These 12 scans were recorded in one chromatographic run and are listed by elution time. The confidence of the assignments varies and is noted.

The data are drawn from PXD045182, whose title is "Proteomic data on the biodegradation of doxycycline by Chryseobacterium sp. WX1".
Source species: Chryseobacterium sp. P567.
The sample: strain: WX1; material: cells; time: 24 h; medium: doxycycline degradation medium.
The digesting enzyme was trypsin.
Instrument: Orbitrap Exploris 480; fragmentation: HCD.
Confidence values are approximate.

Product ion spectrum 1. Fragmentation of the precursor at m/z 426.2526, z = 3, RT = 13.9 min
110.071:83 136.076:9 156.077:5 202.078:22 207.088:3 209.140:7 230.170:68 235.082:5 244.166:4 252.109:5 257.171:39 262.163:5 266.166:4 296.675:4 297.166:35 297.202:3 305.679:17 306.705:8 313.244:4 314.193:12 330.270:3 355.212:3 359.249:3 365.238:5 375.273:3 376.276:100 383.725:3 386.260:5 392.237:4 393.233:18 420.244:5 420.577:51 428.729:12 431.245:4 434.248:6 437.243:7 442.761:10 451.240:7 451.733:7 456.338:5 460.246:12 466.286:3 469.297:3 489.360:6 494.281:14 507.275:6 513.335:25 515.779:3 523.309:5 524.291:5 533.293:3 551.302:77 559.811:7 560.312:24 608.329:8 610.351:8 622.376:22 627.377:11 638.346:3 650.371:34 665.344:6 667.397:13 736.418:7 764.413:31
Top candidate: [TMT6plex]-YTGVNHK[TMT6plex]
Confidence: 0.99
Other possibilities: n/a
Molecular formula: C52[13C]8H95N13[15N]2O15
Peak identities:
110.071 83 immonium H
136.076 9 immonium Y
156.077 5 ?
202.078 22 ?
207.088 3 ?
209.140 7 ?
230.170 68 intact tag
235.082 5 ?
244.166 4 ?
252.109 5 int. NH
257.171 39 y2^2
262.163 5 ?
266.166 4 ?
296.675 4 ?
297.166 35 ?
297.202 3 ?
305.679 17 y3-NH3^2
306.705 8 ?
313.244 4 ?
314.193 12 y3^2
330.270 3 ?
355.212 3 y4-NH3^2
359.249 3 y1-NH3
365.238 5 a1
375.273 3 ?
376.276 100 y1
383.725 3 y5-NH3^2
386.260 5 ?
392.237 4 y5^2
393.233 18 b1
420.244 5 prec-H2O^3
420.577 51 prec-NH3^3
428.729 12 ?
431.245 4 ?
434.248 6 y6-NH3^2
437.243 7 ?
442.761 10 y6^2
451.240 7 b6^2
451.733 7 ?
456.338 5 ?
460.246 12 ?
466.286 3 a2
469.297 3 ?
489.360 6 ?
494.281 14 b2
507.275 6 ?
513.335 25 y2
515.779 3 ?
523.309 5 a3
524.291 5 ?
533.293 3 b3-H2O
551.302 77 b3
559.811 7 ?
560.312 24 ?
608.329 8 ?
610.351 8 y3-NH3
622.376 22 a4
627.377 11 y3
638.346 3 ?
650.371 34 b4
665.344 6 ?
667.397 13 ?
736.418 7 a5
764.413 31 b5

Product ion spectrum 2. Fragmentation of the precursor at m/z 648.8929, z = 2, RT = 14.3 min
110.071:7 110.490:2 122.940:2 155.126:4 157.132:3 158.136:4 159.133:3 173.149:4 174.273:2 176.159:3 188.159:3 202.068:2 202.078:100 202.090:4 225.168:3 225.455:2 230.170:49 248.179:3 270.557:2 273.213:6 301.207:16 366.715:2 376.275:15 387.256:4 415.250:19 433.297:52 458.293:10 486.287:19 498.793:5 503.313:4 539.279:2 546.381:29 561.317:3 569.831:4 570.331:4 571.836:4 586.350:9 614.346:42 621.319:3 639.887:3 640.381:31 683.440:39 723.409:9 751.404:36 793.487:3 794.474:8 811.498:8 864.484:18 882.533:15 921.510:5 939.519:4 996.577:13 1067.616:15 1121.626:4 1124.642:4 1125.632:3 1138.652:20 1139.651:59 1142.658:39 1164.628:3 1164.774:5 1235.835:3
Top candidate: [TMT6plex]-ANAQHLGK[TMT6plex]
Confidence: 0.99
Other possibilities: n/a
Molecular formula: C51[13C]8H99N15[15N]2O15
Peak identities:
110.071 7 immonium H
110.490 2 ?
122.940 2 ?
155.126 4 ?
157.132 3 ?
158.136 4 ?
159.133 3 ?
173.149 4 ?
174.273 2 ?
176.159 3 ?
188.159 3 ?
202.068 2 ?
202.078 100 ?
202.090 4 ?
225.168 3 ?
225.455 2 ?
230.170 49 intact tag
248.179 3 ?
270.557 2 ?
273.213 6 a1
301.207 16 b1
366.715 2 ?
376.275 15 y1
387.256 4 a2
415.250 19 b2
433.297 52 y2
458.293 10 a3
486.287 19 b3
498.793 5 y7^2
503.313 4 ?
539.279 2 ?
546.381 29 y3
561.317 3 ?
569.831 4 ?
570.331 4 ?
571.836 4 ?
586.350 9 a4
614.346 42 b4
621.319 3 ?
639.887 3 prec-H2O^2
640.381 31 prec-NH3^2
683.440 39 y4
723.409 9 a5
751.404 36 b5
793.487 3 ?
794.474 8 y5-NH3
811.498 8 y5
864.484 18 b6
882.533 15 y6
921.510 5 b7
939.519 4 ?
996.577 13 y7
1067.616 15 ?
1121.626 4 ?
1124.642 4 ?
1125.632 3 ?
1138.652 20 ?
1139.651 59 ?
1142.658 39 ?
1164.628 3 ?
1164.774 5 ?
1235.835 3 ?

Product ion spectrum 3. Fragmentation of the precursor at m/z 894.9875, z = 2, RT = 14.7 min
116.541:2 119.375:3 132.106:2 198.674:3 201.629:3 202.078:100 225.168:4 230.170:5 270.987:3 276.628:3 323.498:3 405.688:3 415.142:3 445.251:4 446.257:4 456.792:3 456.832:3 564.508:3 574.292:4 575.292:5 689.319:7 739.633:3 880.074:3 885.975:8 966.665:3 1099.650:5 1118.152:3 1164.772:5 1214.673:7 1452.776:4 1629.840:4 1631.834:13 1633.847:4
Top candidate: [TMT6plex]-K[TMT6plex]NVSPDDENGVR at M+1
Confidence: 0.80
Other possibilities: n/a
Peak identities:
116.541 2 ?
119.375 3 ?
132.106 2 ?
198.674 3 ?
201.629 3 ?
202.078 100 ?
225.168 4 ?
230.170 5 intact tag
270.987 3 ?
276.628 3 ?
323.498 3 ?
405.688 3 ?
415.142 3 ?
445.251 4 y4
446.257 4 ?
456.792 3 ?
456.832 3 ?
564.508 3 ?
574.292 4 y5
575.292 5 y5 iso1
689.319 7 y6
739.633 3 ?
880.074 3 ?
885.975 8 prec-NH3^2
966.665 3 ?
1099.650 5 b6
1118.152 3 ?
1164.772 5 ?
1214.673 7 b7
1452.776 4 ?
1629.840 4 ?
1631.834 13 ?
1633.847 4 ?

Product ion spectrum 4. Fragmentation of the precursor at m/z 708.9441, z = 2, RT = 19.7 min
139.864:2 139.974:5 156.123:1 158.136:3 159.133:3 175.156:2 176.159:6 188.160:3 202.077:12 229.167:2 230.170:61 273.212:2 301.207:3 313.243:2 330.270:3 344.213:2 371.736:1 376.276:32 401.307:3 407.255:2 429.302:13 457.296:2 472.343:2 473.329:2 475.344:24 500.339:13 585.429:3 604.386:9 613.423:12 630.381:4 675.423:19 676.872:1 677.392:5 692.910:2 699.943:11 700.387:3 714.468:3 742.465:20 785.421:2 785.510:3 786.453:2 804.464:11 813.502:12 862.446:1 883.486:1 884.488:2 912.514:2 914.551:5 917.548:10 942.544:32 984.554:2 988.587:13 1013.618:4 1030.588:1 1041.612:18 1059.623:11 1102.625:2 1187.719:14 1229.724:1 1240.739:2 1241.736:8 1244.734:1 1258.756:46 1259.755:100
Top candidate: K[TMT6plex]AALEAEVK[TMT6plex]
Confidence: 0.85
Other possibilities: [TMT6plex]-KAALEAEVK[TMT6plex] (prob. 0.15)
Molecular formula: C58[13C]8H115N13[15N]2O18
Peak identities (top candidate):
139.864 2 ?
139.974 5 ?
156.123 1 ?
158.136 3 ?
159.133 3 ?
175.156 2 ?
176.159 6 ?
188.160 3 ?
202.077 12 ?
229.167 2 ?
230.170 61 intact tag
273.212 2 ?
301.207 3 ?
313.243 2 ?
330.270 3 a1
344.213 2 ?
371.736 1 b5^2
376.276 32 y1
401.307 3 a2
407.255 2 b6^2
429.302 13 b2
457.296 2 ?
472.343 2 a3
473.329 2 ?
475.344 24 y2
500.339 13 b3
585.429 3 a4
604.386 9 y3
613.423 12 b4
630.381 4 ?
675.423 19 y4
676.872 1 ?
677.392 5 ?
692.910 2 ?
699.943 11 prec-H2O^2
700.387 3 ?
714.468 3 a5
742.465 20 b5
785.421 2 ?
785.510 3 a6
786.453 2 y5-H2O
804.464 11 y5
813.502 12 b6
862.446 1 ?
883.486 1 ?
884.488 2 ?
912.514 2 ?
914.551 5 a7
917.548 10 y6
942.544 32 b7
984.554 2 ?
988.587 13 y7
1013.618 4 a8
1030.588 1 ?
1041.612 18 b8
1059.623 11 y8
1102.625 2 ?
1187.719 14 ?
1229.724 1 ?
1240.739 2 ?
1241.736 8 ?
1244.734 1 ?
1258.756 46 ?
1259.755 100 ?

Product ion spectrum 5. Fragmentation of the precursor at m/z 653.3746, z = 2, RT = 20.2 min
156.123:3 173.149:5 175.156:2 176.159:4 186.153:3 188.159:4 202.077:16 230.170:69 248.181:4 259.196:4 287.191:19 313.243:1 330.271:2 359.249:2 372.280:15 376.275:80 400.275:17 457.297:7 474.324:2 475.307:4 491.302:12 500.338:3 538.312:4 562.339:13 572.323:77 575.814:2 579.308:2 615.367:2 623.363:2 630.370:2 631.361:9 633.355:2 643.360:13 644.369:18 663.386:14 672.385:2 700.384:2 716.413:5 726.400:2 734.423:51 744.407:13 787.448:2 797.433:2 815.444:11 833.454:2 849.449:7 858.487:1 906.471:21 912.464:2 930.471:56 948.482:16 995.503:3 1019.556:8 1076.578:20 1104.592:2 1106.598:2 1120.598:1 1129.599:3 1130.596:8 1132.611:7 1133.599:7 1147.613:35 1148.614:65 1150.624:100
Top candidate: [TMT6plex]-GLGDATADK[TMT6plex]
Confidence: 0.99
Other possibilities: n/a
Molecular formula: C50[13C]8H98N12[15N]2O19
Peak identities:
156.123 3 ?
173.149 5 ?
175.156 2 ?
176.159 4 ?
186.153 3 ?
188.159 4 ?
202.077 16 ?
230.170 69 intact tag
248.181 4 ?
259.196 4 a1
287.191 19 b1
313.243 1 ?
330.271 2 ?
359.249 2 y1-NH3
372.280 15 a2
376.275 80 y1
400.275 17 b2
457.297 7 b3
474.324 2 ?
475.307 4 ?
491.302 12 y2
500.338 3 ?
538.312 4 ?
562.339 13 y3
572.323 77 b4
575.814 2 ?
579.308 2 ?
615.367 2 a5
623.363 2 ?
630.370 2 ?
631.361 9 ?
633.355 2 ?
643.360 13 b5
644.369 18 prec-H2O^2
663.386 14 y4
672.385 2 ?
700.384 2 ?
716.413 5 y5-H2O
726.400 2 b6-H2O
734.423 51 y5
744.407 13 b6
787.448 2 a7
797.433 2 b7-H2O
815.444 11 b7
833.454 2 ?
849.449 7 y6
858.487 1 ?
906.471 21 y7
912.464 2 b8-H2O
930.471 56 b8
948.482 16 ?
995.503 3 ?
1019.556 8 y8
1076.578 20 ?
1104.592 2 ?
1106.598 2 ?
1120.598 1 ?
1129.599 3 ?
1130.596 8 ?
1132.611 7 ?
1133.599 7 ?
1147.613 35 ?
1148.614 65 ?
1150.624 100 ?

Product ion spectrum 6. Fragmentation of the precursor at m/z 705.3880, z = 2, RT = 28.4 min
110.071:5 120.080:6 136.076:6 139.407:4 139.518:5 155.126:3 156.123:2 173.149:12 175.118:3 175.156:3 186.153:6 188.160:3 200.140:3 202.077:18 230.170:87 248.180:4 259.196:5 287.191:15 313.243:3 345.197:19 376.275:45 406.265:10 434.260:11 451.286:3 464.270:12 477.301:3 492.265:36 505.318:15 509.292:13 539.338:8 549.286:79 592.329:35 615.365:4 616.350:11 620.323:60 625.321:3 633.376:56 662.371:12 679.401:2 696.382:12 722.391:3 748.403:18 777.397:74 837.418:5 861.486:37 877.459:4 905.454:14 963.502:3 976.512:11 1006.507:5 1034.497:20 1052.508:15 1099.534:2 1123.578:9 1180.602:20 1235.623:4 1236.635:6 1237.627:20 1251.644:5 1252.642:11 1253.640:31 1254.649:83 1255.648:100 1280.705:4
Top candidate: [TMT6plex]-GFDLDQEK[TMT6plex]
Confidence: 0.99
Other possibilities: n/a
Molecular formula: C57[13C]8H102N12[15N]2O20
Peak identities:
110.071 5 ?
120.080 6 immonium F
136.076 6 ?
139.407 4 ?
139.518 5 ?
155.126 3 ?
156.123 2 ?
173.149 12 ?
175.118 3 ?
175.156 3 ?
186.153 6 ?
188.160 3 ?
200.140 3 ?
202.077 18 ?
230.170 87 intact tag
248.180 4 ?
259.196 5 a1
287.191 15 b1
313.243 3 ?
345.197 19 ?
376.275 45 y1
406.265 10 a2
434.260 11 b2
451.286 3 ?
464.270 12 ?
477.301 3 ?
492.265 36 ?
505.318 15 y2
509.292 13 ?
539.338 8 ?
549.286 79 b3
592.329 35 ?
615.365 4 y3-H2O
616.350 11 y3-NH3
620.323 60 ?
625.321 3 ?
633.376 56 y3
662.371 12 b4
679.401 2 ?
696.382 12 prec-H2O^2
722.391 3 ?
748.403 18 y4
777.397 74 b5
837.418 5 ?
861.486 37 y5
877.459 4 a6
905.454 14 b6
963.502 3 ?
976.512 11 y6
1006.507 5 a7
1034.497 20 b7
1052.508 15 ?
1099.534 2 ?
1123.578 9 y7
1180.602 20 ?
1235.623 4 ?
1236.635 6 ?
1237.627 20 ?
1251.644 5 ?
1252.642 11 ?
1253.640 31 ?
1254.649 83 ?
1255.648 100 ?
1280.705 4 ?

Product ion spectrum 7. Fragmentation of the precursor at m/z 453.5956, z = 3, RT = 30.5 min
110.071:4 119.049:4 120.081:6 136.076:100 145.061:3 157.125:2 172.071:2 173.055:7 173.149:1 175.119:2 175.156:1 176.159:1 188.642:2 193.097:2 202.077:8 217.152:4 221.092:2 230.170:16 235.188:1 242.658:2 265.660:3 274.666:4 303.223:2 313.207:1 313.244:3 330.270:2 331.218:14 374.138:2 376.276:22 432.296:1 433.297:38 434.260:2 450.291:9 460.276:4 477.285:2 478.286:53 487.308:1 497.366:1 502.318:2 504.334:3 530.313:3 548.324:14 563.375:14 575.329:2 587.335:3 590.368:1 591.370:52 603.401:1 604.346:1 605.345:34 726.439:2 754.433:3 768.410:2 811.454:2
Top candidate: [TMT6plex]-TFLYGN[Deamidated]GK[TMT6plex]
Confidence: 0.99
Other possibilities: n/a
Molecular formula: C58[13C]8H101N11[15N]2O17
Peak identities:
110.071 4 ?
119.049 4 ?
120.081 6 immonium F
136.076 100 immonium Y
145.061 3 int. GN[Deamidated]-CO
157.125 2 ?
172.071 2 ?
173.055 7 int. GN[Deamidated]
173.149 1 ?
175.119 2 ?
175.156 1 ?
176.159 1 ?
188.642 2 y1^2
193.097 2 int. YG-CO
202.077 8 ?
217.152 4 y2^2
221.092 2 int. YG
230.170 16 intact tag
235.188 1 ?
242.658 2 ?
265.660 3 ?
274.666 4 y3^2
303.223 2 a1
313.207 1 ?
313.244 3 ?
330.270 2 ?
331.218 14 b1
374.138 2 ?
376.276 22 y1
432.296 1 ?
433.297 38 y2
434.260 2 ?
450.291 9 a2
460.276 4 b2-H2O
477.285 2 ?
478.286 53 b2
487.308 1 ?
497.366 1 ?
502.318 2 ?
504.334 3 ?
530.313 3 y3-H2O
548.324 14 y3
563.375 14 a3
575.329 2 ?
587.335 3 y4-H2O
590.368 1 ?
591.370 52 b3
603.401 1 ?
604.346 1 ?
605.345 34 y4
726.439 2 a4
754.433 3 b4
768.410 2 y5
811.454 2 b5

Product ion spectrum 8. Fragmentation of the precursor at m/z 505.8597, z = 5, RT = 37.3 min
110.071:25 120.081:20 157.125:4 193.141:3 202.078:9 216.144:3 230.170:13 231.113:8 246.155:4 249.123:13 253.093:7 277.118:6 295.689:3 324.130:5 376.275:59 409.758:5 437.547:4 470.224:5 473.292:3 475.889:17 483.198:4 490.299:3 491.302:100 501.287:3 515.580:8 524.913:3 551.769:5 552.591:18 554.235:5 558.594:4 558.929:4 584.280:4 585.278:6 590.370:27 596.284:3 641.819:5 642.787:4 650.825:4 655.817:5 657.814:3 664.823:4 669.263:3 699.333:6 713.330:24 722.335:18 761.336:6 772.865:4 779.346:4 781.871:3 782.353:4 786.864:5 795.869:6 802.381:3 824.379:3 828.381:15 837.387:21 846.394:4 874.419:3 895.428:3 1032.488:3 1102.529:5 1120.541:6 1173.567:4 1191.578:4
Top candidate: EFIDHHLLDAHDFTLMVDK[TMT6plex]
Confidence: 0.99
Other possibilities: n/a
Molecular formula: C112[13C]4H174N27[15N]O33S
Peak identities:
110.071 25 immonium H
120.081 20 immonium F
157.125 4 ?
193.141 3 ?
202.078 9 ?
216.144 3 ?
230.170 13 intact tag
231.113 8 ?
246.155 4 y2^2
249.123 13 a2
253.093 7 int. DH
277.118 6 b2
295.689 3 y3^2
324.130 5 int. DAH
376.275 59 y1
409.758 5 ?
437.547 4 ?
470.224 5 ?
473.292 3 y2-H2O
475.889 17 ?
483.198 4 ?
490.299 3 ?
491.302 100 y2
501.287 3 ?
515.580 8 ?
524.913 3 ?
551.769 5 b9-H2O^2
552.591 18 ?
554.235 5 ?
558.594 4 ?
558.929 4 ?
584.280 4 ?
585.278 6 ?
590.370 27 y3
596.284 3 ?
641.819 5 ?
642.787 4 ?
650.825 4 ?
655.817 5 b11-H2O^2
657.814 3 ?
664.823 4 b11^2
669.263 3 ?
699.333 6 ?
713.330 24 b12-H2O^2
722.335 18 b12^2
761.336 6 b6-H2O
772.865 4 ?
779.346 4 b6
781.871 3 ?
782.353 4 ?
786.864 5 b13-H2O^2
795.869 6 b13^2
802.381 3 ?
824.379 3 ?
828.381 15 ?
837.387 21 b14-H2O^2
846.394 4 b14^2
874.419 3 b7-H2O
895.428 3 ?
1032.488 3 ?
1102.529 5 b9-H2O
1120.541 6 b9
1173.567 4 b10-H2O
1191.578 4 b10

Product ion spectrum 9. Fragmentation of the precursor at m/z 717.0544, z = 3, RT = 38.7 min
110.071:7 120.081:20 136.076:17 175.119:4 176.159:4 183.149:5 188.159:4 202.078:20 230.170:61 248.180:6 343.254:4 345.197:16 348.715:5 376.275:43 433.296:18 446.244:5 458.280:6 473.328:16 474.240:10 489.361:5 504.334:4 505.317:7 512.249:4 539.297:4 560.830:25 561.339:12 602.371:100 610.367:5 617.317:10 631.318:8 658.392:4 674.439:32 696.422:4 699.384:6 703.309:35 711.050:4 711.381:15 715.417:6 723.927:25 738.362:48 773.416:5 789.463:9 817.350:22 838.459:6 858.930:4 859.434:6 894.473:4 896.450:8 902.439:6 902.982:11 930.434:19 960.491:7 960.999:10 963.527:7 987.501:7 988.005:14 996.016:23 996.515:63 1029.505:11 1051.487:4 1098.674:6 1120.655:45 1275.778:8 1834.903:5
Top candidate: [TMT6plex]-DENDNLVPLVDLQGK[TMT6plex] plus a sodium ion in place of a proton (+21.982 Da), site not determined
Confidence: 0.90
Other possibilities: n/a
Peak identities:
110.071 7 ?
120.081 20 ?
136.076 17 ?
175.119 4 ?
176.159 4 ?
183.149 5 ?
188.159 4 ?
202.078 20 ?
230.170 61 intact tag
248.180 6 ?
343.254 4 ?
345.197 16 b1
348.715 5 ?
376.275 43 y1
433.296 18 y2
446.244 5 a2
458.280 6 ?
473.328 16 ?
474.240 10 b2
489.361 5 ?
504.334 4 ?
505.317 7 ?
512.249 4 ?
539.297 4 ?
560.830 25 y8^2
561.339 12 ?
602.371 100 ?
610.367 5 y9^2
617.317 10 ?
631.318 8 ?
658.392 4 y10-NH3^2
674.439 32 y4
696.422 4 ?
699.384 6 ?
703.309 35 b4
711.050 4 prec-H2O^3
711.381 15 prec-NH3^3
715.417 6 y11-NH3^2
723.927 25 y11^2
738.362 48 ?
773.416 5 ?
789.463 9 ?
817.350 22 b5
838.459 6 y13^2
858.930 4 ?
859.434 6 ?
894.473 4 y14-NH3^2
896.450 8 ?
902.439 6 a6
902.982 11 y14^2
930.434 19 b6
960.491 7 ?
960.999 10 ?
963.527 7 ?
987.501 7 ?
988.005 14 ?
996.016 23 ?
996.515 63 ?
1029.505 11 b7
1051.487 4 ?
1098.674 6 ?
1120.655 45 y8
1275.778 8 ?
1834.903 5 ?

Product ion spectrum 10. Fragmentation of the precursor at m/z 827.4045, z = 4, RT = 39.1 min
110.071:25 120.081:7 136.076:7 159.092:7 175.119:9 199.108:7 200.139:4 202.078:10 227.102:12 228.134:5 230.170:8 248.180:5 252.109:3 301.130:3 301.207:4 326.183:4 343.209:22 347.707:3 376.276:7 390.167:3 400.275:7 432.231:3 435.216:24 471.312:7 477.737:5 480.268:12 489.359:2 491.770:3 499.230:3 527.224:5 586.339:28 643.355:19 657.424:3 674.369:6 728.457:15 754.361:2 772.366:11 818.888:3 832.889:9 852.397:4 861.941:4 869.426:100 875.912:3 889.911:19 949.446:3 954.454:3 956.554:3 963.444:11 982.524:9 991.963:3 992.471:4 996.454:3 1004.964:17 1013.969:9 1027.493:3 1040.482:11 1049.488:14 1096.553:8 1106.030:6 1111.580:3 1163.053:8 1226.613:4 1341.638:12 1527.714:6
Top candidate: [TMT6plex]-AVADGPEIEDDWHNFTALNLPEYHPAR
Confidence: 0.99
Other possibilities: n/a
Molecular formula: C146[13C]4H217N38[15N]O46
Peak identities:
110.071 25 immonium H
120.081 7 immonium F
136.076 7 immonium Y
159.092 7 immonium W
175.119 9 y1
199.108 7 int. PE-CO
200.139 4 int. LN-CO
202.078 10 ?
227.102 12 int. PE
228.134 5 int. LN
230.170 8 intact tag
248.180 5 ?
252.109 3 int. HN
301.130 3 int. YH
301.207 4 b1
326.183 4 y3-NH3
343.209 22 y3
347.707 3 ?
376.276 7 ?
390.167 3 int. PEY
400.275 7 b2
432.231 3 ?
435.216 24 y7^2
471.312 7 b3
477.737 5 ?
480.268 12 y4
489.359 2 ?
491.770 3 ?
499.230 3 ?
527.224 5 int. PEYH
586.339 28 b4
643.355 19 b5
657.424 3 ?
674.369 6 ?
728.457 15 ?
754.361 2 y6-H2O
772.366 11 y6
818.888 3 ?
832.889 9 b13^2
852.397 4 y7-NH3
861.941 4 ?
869.426 100 y7
875.912 3 ?
889.911 19 b14^2
949.446 3 ?
954.454 3 ?
956.554 3 ?
963.444 11 b15^2
982.524 9 ?
991.963 3 ?
992.471 4 ?
996.454 3 ?
1004.964 17 b16-H2O^2
1013.969 9 b16^2
1027.493 3 ?
1040.482 11 b17-H2O^2
1049.488 14 b17^2
1096.553 8 y9
1106.030 6 b18^2
1111.580 3 b9
1163.053 8 b19^2
1226.613 4 b10
1341.638 12 b11
1527.714 6 b12

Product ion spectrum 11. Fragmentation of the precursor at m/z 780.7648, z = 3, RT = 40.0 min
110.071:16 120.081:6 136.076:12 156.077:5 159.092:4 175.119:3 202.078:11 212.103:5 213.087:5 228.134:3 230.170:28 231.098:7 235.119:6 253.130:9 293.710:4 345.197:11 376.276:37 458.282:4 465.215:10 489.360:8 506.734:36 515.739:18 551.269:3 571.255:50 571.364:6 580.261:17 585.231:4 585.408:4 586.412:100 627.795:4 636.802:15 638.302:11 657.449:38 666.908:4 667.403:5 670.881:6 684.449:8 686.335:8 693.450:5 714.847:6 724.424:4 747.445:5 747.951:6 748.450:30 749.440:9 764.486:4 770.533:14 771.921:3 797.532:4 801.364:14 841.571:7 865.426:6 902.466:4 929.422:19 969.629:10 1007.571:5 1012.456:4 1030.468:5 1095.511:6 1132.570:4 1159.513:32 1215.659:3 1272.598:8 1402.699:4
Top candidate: [TMT6plex]-M[Oxidation]SSSYQTEIVGAALAPLK[TMT6plex]
Confidence: 0.99
Other possibilities: n/a
Molecular formula: C98[13C]8H176N22[15N]2O32S
Peak identities:
110.071 16 ?
120.081 6 ?
136.076 12 immonium Y
156.077 5 ?
159.092 4 ?
175.119 3 ?
202.078 11 ?
212.103 5 ?
213.087 5 int. TE-H2O
228.134 3 int. VGA
230.170 28 intact tag
231.098 7 int. TE
235.119 6 ?
253.130 9 ?
293.710 4 y3^2
345.197 11 ?
376.276 37 y1
458.282 4 ?
465.215 10 ?
489.360 8 y2
506.734 36 ?
515.739 18 ?
551.269 3 b3
571.255 50 ?
571.364 6 ?
580.261 17 ?
585.231 4 ?
585.408 4 ?
586.412 100 y3
627.795 4 ?
636.802 15 ?
638.302 11 b4
657.449 38 y4
666.908 4 ?
667.403 5 ?
670.881 6 ?
684.449 8 ?
686.335 8 ?
693.450 5 ?
714.847 6 ?
724.424 4 ?
747.445 5 ?
747.951 6 ?
748.450 30 ?
749.440 9 ?
764.486 4 ?
770.533 14 y5
771.921 3 ?
797.532 4 ?
801.364 14 b5
841.571 7 y6
865.426 6 b6-CH4SO
902.466 4 ?
929.422 19 b6
969.629 10 y8
1007.571 5 ?
1012.456 4 b7-H2O
1030.468 5 b7
1095.511 6 b8-CH4SO
1132.570 4 ?
1159.513 32 b8
1215.659 3 ?
1272.598 8 b9
1402.699 4 ?

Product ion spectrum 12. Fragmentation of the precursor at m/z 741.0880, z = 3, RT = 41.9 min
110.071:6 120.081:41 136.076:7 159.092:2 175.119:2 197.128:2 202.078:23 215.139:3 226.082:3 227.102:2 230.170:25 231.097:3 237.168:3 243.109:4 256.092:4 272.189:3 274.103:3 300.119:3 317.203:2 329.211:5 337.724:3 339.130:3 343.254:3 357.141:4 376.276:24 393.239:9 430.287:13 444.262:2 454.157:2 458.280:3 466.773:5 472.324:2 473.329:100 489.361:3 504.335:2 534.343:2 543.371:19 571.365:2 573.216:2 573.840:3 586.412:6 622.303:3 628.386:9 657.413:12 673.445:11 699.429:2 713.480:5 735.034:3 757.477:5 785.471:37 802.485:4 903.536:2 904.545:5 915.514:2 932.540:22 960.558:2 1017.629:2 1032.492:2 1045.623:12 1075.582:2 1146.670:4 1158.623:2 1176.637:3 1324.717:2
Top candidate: [TMT6plex]-SLINQFLTN[Deamidated]GTESIPK[TMT6plex]
Confidence: 0.90
Other possibilities: n/a
Molecular formula: C94[13C]8H167N21[15N]2O31
Peak identities:
110.071 6 ?
120.081 41 immonium F
136.076 7 ?
159.092 2 ?
175.119 2 ?
197.128 2 int. LT-H2O
202.078 23 ?
215.139 3 int. LT
226.082 3 ?
227.102 2 ?
230.170 25 intact tag
231.097 3 int. TE
237.168 3 y2^2
243.109 4 int. NQ
256.092 4 int. TN[Deamidated]G-H2O
272.189 3 ?
274.103 3 int. TN[Deamidated]G
300.119 3 ?
317.203 2 b1
329.211 5 ?
337.724 3 ?
339.130 3 ?
343.254 3 ?
357.141 4 ?
376.276 24 y1
393.239 9 ?
430.287 13 b2
444.262 2 ?
454.157 2 ?
458.280 3 ?
466.773 5 ?
472.324 2 ?
473.329 100 y2
489.361 3 ?
504.335 2 ?
534.343 2 ?
543.371 19 b3
571.365 2 ?
573.216 2 ?
573.840 3 ?
586.412 6 y3
622.303 3 ?
628.386 9 ?
657.413 12 b4
673.445 11 y4
699.429 2 ?
713.480 5 ?
735.034 3 ?
757.477 5 a5
785.471 37 b5
802.485 4 y5
903.536 2 y6
904.545 5 a6
915.514 2 b6-NH3
932.540 22 b6
960.558 2 y7
1017.629 2 a7
1032.492 2 ?
1045.623 12 b7
1075.582 2 y8
1146.670 4 b8
1158.623 2 y9-H2O
1176.637 3 y9
1324.717 2 ?